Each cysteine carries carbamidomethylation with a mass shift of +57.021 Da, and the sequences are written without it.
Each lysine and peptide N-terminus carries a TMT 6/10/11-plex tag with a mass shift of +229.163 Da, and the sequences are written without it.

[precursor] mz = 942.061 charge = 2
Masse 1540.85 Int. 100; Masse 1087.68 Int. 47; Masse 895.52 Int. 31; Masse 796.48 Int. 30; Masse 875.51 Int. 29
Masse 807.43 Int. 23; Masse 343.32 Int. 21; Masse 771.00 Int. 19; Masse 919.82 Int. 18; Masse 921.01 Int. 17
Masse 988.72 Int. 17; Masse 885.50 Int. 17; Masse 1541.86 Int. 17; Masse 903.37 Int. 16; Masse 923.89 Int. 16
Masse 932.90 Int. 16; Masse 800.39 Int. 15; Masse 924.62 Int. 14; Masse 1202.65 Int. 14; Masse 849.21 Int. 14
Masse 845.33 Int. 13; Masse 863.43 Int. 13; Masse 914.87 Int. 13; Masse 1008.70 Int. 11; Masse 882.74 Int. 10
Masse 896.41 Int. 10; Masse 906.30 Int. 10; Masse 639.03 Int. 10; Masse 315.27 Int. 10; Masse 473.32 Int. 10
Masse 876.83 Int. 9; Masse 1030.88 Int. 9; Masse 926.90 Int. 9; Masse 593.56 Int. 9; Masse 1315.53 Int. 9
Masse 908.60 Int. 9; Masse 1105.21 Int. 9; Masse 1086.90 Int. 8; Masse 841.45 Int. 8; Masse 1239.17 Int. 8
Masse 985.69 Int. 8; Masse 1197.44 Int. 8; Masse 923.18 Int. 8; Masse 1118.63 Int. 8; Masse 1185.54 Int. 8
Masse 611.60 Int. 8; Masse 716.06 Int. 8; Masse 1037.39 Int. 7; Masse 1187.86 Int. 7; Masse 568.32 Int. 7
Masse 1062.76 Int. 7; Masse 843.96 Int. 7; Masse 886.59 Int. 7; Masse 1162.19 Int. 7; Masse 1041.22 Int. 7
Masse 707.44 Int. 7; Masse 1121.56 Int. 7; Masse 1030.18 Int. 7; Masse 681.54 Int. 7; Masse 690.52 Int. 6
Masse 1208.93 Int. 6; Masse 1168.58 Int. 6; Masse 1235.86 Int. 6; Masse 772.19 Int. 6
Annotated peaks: 315.27: a(1); 343.32: b(1); 568.32: b(4); 681.54: b(5); 690.52: y(6); 771.00: y(15)++; 796.48: b(6); 800.39: y(7)-H2O; 875.51: y(8); 895.52: b(7); 896.41: b(7) M+1; 932.90: precursor-H2O++; 988.72: y(9); 1008.70: b(8); 1087.68: y(10); 1202.65: y(11); 1540.85: y(15); 1541.86: y(15) M+1
Shortlist:
1. LPGAIDVIGQTITISR (high, 90%)
Chemical formula: C81[13C]4H148N21[15N]O25 | Intensity explained: 47% | Cleavages seen: 7 of 15 | Protein match: Pre-mRNA 3'-end-processing factor FIP1 (FIP1L1, Q6UN15) | Position in protein: 310-325 | Species: Homo sapiens | Precursor neutral mass: 1882.107 Da

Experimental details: In terms of species, the sample is from Homo sapiens. Sample conditions: fraction: 5. The protease here was trypsin. Acquisition details: instrument Orbitrap Fusion Lumos, fragmentation CID. Fragment masses are of low resolution, good to about 0.5 m/z.